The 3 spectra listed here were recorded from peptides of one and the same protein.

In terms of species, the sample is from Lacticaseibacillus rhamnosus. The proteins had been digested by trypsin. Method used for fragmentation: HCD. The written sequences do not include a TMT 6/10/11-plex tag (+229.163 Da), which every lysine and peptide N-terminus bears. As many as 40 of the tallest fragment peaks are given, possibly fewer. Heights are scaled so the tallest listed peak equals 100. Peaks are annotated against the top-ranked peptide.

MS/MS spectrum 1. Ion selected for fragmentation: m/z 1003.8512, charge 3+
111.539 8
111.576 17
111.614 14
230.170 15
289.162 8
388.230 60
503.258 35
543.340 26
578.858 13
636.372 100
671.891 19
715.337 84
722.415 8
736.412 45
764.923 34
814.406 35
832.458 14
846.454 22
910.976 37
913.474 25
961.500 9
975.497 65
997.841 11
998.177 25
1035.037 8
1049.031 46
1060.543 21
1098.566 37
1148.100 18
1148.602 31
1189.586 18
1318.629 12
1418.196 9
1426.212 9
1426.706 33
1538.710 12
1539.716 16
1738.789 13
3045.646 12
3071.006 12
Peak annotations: y3 +GGR = 289.16; y4 +V = 388.23; y5 +D = 503.26; y7 +PD = 715.34; y8 +V = 814.41; y9 +V = 913.47; y10 +F = 1060.54; y11 +E = 1189.59; y12 +E = 1318.63; y14 +GY = 1538.71; y16 +AE = 1738.79; b6²⁺ = 543.34; b7²⁺ +A = 578.86; b8²⁺ +D = 636.37; b9²⁺ +A = 671.89; b10²⁺ +E = 736.41; b11²⁺ +G = 764.92; b12²⁺ +Y = 846.45; b13²⁺ +E = 910.98; b14²⁺ +E = 975.50; b15²⁺ +F = 1049.03; b16²⁺ +V = 1098.57; b17²⁺ +V = 1148.10; prec-H2O³⁺ = 997.84; prec-NH3³⁺ = 998.18; intact tag = 230.17; b17²⁺ M+1 = 1148.60; y14 M+1 = 1539.72
Best match: GALKQEADAEGYEEFVVPDDVGGR (prob. 99%)

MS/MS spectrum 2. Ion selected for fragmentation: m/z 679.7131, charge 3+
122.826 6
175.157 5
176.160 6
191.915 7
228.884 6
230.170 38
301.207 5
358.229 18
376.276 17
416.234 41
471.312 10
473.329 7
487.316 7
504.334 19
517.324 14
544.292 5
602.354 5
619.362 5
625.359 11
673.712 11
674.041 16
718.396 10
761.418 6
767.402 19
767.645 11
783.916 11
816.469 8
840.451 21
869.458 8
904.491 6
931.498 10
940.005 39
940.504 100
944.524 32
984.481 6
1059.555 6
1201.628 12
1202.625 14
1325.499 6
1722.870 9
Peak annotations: y1 +K = 376.28; y2 +Q = 504.33; y3 +D = 619.36; y5²⁺ +GK = 517.32; y7²⁺ +SE = 625.36; y9²⁺ +GE = 718.40; y10²⁺ +M = 783.92; y11²⁺ +L = 840.45; b1 +Q = 358.23; b2 +L = 471.31; b3 +M = 602.35; b10²⁺ = 767.40; prec-H2O³⁺ = 673.71; prec-NH3³⁺ = 674.04; intact tag = 230.17
Best match: QLMGESEGKDQK (prob. 99%)

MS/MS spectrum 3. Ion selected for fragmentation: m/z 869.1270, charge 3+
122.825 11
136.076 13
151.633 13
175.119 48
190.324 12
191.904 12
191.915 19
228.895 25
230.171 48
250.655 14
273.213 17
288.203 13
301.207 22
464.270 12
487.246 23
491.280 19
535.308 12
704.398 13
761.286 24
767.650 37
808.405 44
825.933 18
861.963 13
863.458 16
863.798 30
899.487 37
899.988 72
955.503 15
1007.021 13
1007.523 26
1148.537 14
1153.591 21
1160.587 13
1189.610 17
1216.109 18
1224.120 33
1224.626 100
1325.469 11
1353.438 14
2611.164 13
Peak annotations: y1 +R = 175.12; y2 +L = 288.20; y8 = 955.50; y13²⁺ = 899.49; b1 +A = 301.21; b2 +Y = 464.27; b3 +A = 535.31; b6 +SAD = 808.41; b9²⁺ +LKE = 704.40; b11²⁺ +NE = 825.93; b14²⁺ +AYQ = 1007.02; a1 = 273.21; prec-NH3³⁺ = 863.46; immonium Y = 136.08; intact tag = 230.17; prec-NH3³⁺ M+1 = 863.80; y13²⁺ M+1 = 899.99; b14²⁺ M+1 = 1007.52
Best match: AYASADLKENEAYQYAALR (prob. 99%)

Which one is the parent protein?
Glucose-6-phosphate isomerase (pgi, A0A807RKA1).

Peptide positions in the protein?
GALKQEADAEGYEEFVVPDDVGGR (182-205), AYASADLKENEAYQYAALR (237-255), QLMGESEGKDQK (284-295).

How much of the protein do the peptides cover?
55 of its 446 residues (12%).